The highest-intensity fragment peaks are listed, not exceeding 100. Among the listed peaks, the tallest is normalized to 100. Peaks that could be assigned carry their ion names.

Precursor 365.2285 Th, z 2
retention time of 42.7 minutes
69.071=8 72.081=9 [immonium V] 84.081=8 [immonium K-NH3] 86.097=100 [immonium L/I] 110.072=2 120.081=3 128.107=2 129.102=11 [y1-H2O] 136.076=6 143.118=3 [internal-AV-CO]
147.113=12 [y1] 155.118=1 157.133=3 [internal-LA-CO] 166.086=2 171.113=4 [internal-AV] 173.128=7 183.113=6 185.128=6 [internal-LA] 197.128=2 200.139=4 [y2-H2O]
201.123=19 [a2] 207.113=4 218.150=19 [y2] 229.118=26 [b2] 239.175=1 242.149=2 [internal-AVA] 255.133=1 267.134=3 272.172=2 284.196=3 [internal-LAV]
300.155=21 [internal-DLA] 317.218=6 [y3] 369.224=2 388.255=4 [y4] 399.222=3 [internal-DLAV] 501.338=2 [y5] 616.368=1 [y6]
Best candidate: IDLAVAK
Estimated confidence: 75%
Runners-up: LDIAVAK 25%
These differ only by I and L, which have the same mass.
Measured neutral mass: 728.442 Da

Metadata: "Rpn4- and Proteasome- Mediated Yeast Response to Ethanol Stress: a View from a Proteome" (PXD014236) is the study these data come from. Sample source (organism): Saccharomyces cerevisiae. Proteolysis was carried out with trypsin. The instrument in this experiment was Q Exactive HF.